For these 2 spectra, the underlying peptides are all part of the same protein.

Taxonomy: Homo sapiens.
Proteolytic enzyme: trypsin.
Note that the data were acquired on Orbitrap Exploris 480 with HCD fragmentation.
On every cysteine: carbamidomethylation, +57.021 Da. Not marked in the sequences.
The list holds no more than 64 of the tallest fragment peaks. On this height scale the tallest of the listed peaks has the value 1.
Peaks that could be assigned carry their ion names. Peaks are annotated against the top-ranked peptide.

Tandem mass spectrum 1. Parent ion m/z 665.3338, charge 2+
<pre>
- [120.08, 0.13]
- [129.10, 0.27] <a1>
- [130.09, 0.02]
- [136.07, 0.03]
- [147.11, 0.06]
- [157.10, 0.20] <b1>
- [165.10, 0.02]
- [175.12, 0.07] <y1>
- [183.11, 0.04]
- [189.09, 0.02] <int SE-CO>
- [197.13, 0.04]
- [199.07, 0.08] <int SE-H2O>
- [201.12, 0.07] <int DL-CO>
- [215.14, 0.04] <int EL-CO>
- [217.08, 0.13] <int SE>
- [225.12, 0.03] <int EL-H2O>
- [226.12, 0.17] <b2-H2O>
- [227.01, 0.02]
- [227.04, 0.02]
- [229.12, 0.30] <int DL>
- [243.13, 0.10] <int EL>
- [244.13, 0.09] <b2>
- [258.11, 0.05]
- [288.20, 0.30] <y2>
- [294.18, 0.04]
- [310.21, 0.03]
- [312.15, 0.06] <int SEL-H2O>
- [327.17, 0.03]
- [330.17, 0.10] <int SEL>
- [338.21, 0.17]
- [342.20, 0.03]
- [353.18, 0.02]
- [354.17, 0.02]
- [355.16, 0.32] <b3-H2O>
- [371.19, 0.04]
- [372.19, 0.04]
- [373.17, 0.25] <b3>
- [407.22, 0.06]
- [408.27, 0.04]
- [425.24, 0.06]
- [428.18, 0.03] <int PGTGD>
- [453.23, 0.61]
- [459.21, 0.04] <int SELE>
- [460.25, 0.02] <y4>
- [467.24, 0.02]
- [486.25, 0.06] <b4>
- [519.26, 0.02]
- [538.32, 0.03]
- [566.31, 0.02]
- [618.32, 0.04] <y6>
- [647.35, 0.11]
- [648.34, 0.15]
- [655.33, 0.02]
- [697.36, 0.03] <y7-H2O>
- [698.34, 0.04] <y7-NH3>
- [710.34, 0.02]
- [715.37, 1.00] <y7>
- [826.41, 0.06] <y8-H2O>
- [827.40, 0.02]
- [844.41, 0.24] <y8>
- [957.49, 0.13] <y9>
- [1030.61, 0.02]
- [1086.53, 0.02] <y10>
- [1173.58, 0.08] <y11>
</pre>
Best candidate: [Carbamyl]-LSELEPGTGDLR
Reliability: 90%

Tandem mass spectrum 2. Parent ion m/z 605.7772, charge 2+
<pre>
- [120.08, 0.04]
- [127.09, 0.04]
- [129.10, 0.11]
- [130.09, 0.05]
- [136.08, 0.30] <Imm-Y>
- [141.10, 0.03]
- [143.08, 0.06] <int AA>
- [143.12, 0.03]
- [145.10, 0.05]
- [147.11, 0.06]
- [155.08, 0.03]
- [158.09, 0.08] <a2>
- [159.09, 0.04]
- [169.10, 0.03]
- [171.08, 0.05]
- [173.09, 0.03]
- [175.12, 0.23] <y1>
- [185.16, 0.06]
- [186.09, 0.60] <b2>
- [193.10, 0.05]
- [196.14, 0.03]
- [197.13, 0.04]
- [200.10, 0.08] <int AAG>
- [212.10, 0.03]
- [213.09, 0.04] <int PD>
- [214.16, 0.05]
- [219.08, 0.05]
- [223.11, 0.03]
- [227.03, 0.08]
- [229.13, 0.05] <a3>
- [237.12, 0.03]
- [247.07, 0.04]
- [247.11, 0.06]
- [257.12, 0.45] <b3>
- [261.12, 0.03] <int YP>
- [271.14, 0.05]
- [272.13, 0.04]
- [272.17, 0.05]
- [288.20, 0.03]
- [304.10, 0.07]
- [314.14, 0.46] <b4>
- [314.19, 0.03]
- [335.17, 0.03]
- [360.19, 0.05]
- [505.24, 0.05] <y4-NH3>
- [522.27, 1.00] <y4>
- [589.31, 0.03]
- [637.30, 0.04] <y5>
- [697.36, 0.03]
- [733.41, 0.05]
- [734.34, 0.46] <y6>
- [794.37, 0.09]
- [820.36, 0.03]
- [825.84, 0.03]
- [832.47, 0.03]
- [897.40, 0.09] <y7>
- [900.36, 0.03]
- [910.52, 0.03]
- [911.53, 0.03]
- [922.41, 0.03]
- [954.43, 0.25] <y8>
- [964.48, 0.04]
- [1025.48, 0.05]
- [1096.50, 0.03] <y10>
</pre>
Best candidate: [Carbamyl]-AAAGYPDPYSR
Reliability: 90%

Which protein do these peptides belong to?
Epiplakin (EPPK1, P58107).